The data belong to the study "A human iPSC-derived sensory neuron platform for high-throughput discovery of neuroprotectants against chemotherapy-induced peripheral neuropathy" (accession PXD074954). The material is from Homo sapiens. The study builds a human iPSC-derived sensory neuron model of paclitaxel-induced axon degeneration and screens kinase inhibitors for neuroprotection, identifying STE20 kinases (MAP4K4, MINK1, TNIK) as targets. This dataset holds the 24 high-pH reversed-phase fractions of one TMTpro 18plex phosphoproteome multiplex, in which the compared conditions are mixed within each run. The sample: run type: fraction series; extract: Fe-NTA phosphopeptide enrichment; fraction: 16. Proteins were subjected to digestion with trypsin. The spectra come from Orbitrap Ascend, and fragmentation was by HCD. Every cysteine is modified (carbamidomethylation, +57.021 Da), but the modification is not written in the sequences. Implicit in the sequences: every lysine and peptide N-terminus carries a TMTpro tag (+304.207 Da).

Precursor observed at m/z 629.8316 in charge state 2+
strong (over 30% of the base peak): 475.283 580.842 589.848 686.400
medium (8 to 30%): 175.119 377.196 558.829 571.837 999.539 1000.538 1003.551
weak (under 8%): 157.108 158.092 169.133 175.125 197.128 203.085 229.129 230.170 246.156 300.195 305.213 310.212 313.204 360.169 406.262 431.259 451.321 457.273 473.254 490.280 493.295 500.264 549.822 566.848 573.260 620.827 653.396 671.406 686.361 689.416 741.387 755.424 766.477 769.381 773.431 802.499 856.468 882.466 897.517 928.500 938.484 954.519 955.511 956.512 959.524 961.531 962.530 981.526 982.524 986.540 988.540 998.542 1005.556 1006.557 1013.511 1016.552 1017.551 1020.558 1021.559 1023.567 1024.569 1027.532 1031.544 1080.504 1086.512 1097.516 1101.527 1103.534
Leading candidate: TS[Phospho]PVIMAR - near certain
Modifications: phosphorylation on S2
Chemical formula: C45[13C]7H93N12[15N]2O17PS
Error: +0.8 ppm
Organism: Homo sapiens
Measured neutral mass: 1257.649 Da
Order taken from the database: P3-V4
Matched peaks: y1 +R (175.119), y2 +A (246.156), y3 +M (377.196), y4 +I (490.280), y6 +PV (686.400), b1 +T (406.262), b2 +S[Phospho] (573.260), b4 +PV (769.381), b5 +I (882.466), b6 +M (1013.511), y1-H2O (157.108), y1-NH3 (158.092), y2-NH3 (229.129), y3-NH3 (360.169), y4-NH3 (473.254), y7-H3PO4 (755.424), b2-H3PO4 (475.283), b4-H3PO4 (671.406), a4 (741.387), p-H3PO4^2 (580.842), p-H2O^2 (620.827), int(PV-CO) (169.133), int(PV) (197.128), int(MA) (203.085), int(PVI) (310.212), intact tag (305.213)